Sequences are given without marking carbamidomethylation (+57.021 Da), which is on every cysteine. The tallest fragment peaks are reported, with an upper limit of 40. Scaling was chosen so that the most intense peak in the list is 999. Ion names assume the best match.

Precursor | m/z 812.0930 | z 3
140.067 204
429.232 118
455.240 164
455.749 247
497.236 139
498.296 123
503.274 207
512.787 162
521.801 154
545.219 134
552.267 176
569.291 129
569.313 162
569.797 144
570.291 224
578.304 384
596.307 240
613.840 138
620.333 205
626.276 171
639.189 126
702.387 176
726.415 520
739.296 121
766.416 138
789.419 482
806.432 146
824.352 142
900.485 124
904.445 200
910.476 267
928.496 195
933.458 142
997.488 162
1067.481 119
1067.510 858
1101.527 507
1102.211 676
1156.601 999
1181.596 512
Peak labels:
702.387	y6
789.419	y7
904.445	y8
1067.510	y9
726.415	b7
578.304	b11++
596.307	b6-NH3
455.240	b9-H2O++
569.797	b11-NH3++
Call: QGDKIALNSIDVLYDSMEVVPK
Confidence in the match: 90%
Modifications: none
Formula: C107H176N26O36S
Monoisotopic mass: 2433.2461 Da
Mass error: +4.5 ppm
Backbone bonds with an ion: 6 of 21
From protein: Membrane fusion protein, multidrug efflux system (SAMN05444388_104358, A0A1M5MYU6)
Location: 349-370
Taxon: Flavobacterium johnsoniae
Neutral mass: 2433.257 Da
Order not shown by the fragments: Q1-L7, N8-D11, V12-L13, M17-K22

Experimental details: Taxonomy: Flavobacterium johnsoniae. The sample: medium: CYE medium. Proteins were digested with trypsin. The instrument in this experiment was timsTOF Pro.